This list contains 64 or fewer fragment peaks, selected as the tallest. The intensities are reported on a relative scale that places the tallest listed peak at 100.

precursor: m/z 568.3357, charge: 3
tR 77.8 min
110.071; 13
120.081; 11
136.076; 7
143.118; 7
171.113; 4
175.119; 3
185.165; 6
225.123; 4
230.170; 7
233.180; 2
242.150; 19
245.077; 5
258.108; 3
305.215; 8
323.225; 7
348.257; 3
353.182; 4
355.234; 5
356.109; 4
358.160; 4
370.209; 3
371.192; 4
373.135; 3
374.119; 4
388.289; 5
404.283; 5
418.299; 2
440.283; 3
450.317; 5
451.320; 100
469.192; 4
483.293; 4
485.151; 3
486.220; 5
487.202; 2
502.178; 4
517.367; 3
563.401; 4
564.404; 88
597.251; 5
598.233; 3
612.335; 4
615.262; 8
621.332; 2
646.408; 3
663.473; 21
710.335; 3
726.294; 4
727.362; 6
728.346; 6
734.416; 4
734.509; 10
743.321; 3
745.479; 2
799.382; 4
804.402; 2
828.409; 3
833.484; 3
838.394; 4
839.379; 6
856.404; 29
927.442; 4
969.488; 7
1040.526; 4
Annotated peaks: 143.118 int AV-CO, 171.113 int AV, 225.123 b2-NH3, 242.150 b2, 245.077 int ED, 258.108 int QE, 305.215 tag ion, 353.182 int LQE-H2O, 355.234 b3, 356.109 int EDE-H2O, 358.160 int DEL, 370.209 int QLQ, 371.192 int LQE, 373.135 int QED, 374.119 int EDE, 451.320 y1, 483.293 b4, 486.220 int LQED, 487.202 int EDEL, 502.178 int QEDE, 564.404 y2, 612.335 b5, 663.473 y3, 710.335 b6-NH3, 727.362 b6, 734.509 y4, 828.409 a7, 838.394 b7-H2O, 839.379 b7-NH3, 856.404 b7, 969.488 b8, 1040.526 b9
Matches: {"LQLQEDELAVLK[+304.2071]": "99%"}
Calculated monoisotopic mass: 1701.9837 Da; Precursor mass error: +0.9 ppm; Explained intensity: 72%; Bond coverage: 10 of 11; Species: Rattus norvegicus; Stretches of unproven order: L1-Q2

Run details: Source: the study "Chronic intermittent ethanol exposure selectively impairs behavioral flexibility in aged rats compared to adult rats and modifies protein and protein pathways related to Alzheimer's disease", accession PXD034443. Sample origin: Rattus norvegicus. The sample: material: hippocampus; time: young adult (8 weeks old at start); tmt mix: ethanol gavage and water gavage rats; fraction: 15. Enzyme: trypsin. Mass spectrometer: Q Exactive HF.